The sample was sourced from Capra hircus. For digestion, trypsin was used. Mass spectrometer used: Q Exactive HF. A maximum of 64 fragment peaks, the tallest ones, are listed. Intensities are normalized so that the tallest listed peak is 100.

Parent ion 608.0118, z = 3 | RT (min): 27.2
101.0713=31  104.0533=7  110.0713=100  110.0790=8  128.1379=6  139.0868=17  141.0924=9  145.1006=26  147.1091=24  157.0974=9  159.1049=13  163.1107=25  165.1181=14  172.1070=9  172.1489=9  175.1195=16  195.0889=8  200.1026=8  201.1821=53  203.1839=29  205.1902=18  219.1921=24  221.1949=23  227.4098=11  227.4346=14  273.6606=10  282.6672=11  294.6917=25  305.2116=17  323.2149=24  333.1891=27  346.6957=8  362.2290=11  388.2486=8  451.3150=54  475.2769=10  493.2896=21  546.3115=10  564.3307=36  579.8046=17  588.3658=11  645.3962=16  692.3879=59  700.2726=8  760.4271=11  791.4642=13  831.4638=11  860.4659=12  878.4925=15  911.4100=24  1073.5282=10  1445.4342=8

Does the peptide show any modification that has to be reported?
Yes, the peptide carries an iTRAQ 8-plex tag on the N-terminus and an iTRAQ 8-plex tag on K12.

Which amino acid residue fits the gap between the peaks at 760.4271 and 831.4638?
That is a gap of 71.0367, so it matches alanine (A) (residue mass 71.0371).

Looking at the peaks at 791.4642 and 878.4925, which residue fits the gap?
Difference 87.0283, in line with serine (S) (residue mass 87.0320).

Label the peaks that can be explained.
Imm-Q 101.07; Imm-H 110.07; internal AQ-CO 172.11; internal GH 195.09; internal AQ 200.10; y2++ 294.69; tag ion 305.21; y1 451.32; b2-H2O 475.28; b2 493.29; b3-H2O 546.31; b3 564.33; y2 588.37; y3 645.40; b4 692.39; y4 760.43; b5 791.46; y5 831.46; b6-H2O 860.47; b6 878.49

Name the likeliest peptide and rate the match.
[+304.2054]-TSAQVSLADGHK[+304.2054]
Conf.: confident
Lower-ranked matches: none

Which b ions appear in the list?
b2, b3, b4, b5 and b6.

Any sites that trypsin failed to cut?
None were missed.

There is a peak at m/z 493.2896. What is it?
The signal at m/z 493.2896 corresponds to b2, namely the first 2 residues (TS), charge 1+.

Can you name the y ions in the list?
y1, y2, y3, y4 and y5.